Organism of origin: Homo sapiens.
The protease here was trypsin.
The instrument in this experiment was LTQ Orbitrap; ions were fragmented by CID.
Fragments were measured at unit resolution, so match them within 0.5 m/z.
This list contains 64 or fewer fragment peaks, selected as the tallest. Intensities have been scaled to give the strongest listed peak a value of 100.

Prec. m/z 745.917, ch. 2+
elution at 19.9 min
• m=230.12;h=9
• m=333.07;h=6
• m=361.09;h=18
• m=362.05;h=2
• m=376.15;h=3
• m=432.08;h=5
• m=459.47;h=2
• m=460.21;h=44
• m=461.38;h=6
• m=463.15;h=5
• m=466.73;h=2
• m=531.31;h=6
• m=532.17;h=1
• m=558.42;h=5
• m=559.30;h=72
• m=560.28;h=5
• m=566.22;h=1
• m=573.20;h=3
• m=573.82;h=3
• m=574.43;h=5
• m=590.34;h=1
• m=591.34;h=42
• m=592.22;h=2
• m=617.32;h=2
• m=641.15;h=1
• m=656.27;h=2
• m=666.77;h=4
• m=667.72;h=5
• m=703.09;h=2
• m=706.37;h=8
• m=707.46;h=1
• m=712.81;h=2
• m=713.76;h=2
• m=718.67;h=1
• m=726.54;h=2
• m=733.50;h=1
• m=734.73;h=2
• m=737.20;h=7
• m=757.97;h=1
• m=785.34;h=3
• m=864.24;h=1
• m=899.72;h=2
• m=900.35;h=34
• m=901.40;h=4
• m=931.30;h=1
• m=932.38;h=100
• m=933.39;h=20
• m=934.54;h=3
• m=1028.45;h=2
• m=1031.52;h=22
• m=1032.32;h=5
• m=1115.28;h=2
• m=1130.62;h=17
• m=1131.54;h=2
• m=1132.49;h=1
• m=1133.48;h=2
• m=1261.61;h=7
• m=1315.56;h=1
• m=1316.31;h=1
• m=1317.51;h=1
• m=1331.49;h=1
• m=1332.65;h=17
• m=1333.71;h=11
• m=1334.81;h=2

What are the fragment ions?
376.15 -> y1 +K(tmt), 463.15 -> y2 +S, 591.34 -> y3 +Q, 706.37 -> y4 +D, 932.38 -> y6 +PE, 466.73 -> y6^2+, 1031.52 -> y7 +V, 1130.62 -> y8 +V, 361.09 -> b1 +(tmt)-M, 460.21 -> b2 +V, 559.30 -> b3 +V, 656.27 -> b4 +P, 785.34 -> b5 +E, 900.35 -> b6 +D, 1028.45 -> b7 +Q, 574.43 -> y3-NH3, 333.07 -> a1, 531.31 -> a3, 362.05 -> b1 M+1, 461.38 -> b2 M+1, 560.28 -> b3 M+1, 592.22 -> y3 M+1, 707.46 -> y4 M+1, 901.40 -> b6 M+1, 933.39 -> y6 M+1, 1131.54 -> y8 M+1

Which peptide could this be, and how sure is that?
(tmt)-MVVPEDQSK(tmt)
Reliability: 99%
Could also be: -

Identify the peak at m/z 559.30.
mz=559.30; ion=b3; description=the first 3 residues (MVV), charge 1+

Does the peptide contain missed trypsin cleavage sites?
Count: 0.

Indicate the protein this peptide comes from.
Nuclear receptor coactivator 6 (NCOA6, Q14686), residues 1451 to 1459.

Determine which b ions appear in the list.
b1, b2, b3, b4, b5, b6 and b7.